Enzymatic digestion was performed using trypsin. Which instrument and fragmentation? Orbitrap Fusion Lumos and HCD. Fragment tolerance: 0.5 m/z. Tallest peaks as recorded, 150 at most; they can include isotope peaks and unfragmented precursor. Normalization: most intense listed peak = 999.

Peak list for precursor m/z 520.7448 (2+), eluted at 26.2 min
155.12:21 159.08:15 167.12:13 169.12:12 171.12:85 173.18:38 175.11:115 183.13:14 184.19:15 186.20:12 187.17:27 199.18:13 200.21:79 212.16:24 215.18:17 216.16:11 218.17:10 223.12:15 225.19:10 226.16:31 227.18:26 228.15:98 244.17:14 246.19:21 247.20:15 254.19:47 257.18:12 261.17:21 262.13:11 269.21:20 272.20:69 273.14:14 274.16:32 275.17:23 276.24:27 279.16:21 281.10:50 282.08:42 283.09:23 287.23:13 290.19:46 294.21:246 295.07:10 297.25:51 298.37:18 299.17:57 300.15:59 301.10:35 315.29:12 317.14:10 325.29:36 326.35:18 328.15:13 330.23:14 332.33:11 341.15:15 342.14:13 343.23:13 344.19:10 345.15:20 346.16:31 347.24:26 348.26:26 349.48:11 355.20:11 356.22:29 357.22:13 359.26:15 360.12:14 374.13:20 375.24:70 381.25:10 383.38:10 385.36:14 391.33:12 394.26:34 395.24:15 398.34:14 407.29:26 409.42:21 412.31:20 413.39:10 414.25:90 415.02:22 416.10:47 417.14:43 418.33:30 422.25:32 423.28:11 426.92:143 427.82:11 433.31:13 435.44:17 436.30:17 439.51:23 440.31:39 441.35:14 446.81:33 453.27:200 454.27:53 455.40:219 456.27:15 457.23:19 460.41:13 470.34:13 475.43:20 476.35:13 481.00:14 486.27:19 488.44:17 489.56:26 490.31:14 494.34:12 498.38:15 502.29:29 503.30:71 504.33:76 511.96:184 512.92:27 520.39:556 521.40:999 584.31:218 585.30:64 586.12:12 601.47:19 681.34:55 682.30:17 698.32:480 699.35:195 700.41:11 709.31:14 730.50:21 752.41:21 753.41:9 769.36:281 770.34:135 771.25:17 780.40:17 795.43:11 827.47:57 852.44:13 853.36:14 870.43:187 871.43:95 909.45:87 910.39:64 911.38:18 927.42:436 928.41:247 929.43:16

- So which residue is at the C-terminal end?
  Arginine [R].

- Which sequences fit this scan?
  LGTANMYDR [very high, 99%]

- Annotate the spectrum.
  175.11 -> y1 | 290.19 -> y2 | 453.27 -> y3 | 584.31 -> y4 | 698.32 -> y5 | 769.36 -> y6 | 870.43 -> y7 | 927.42 -> y8 | 171.12 -> b2 | 272.20 -> b3 | 343.23 -> b4 | 457.23 -> b5 | 852.44 -> y7-H2O | 909.45 -> y8-H2O | 254.19 -> b3-H2O | 440.31 -> b5-NH3 | 244.17 -> a3 | 511.96 -> precursor-H2O(2+) | 441.35 -> b5-NH3+i | 454.27 -> y3+i | 585.30 -> y4+i | 699.35 -> y5+i | 770.34 -> y6+i | 871.43 -> y7+i | 928.41 -> y8+i

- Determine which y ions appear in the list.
  y1, y2, y3, y4, y5, y6, y7 and y8.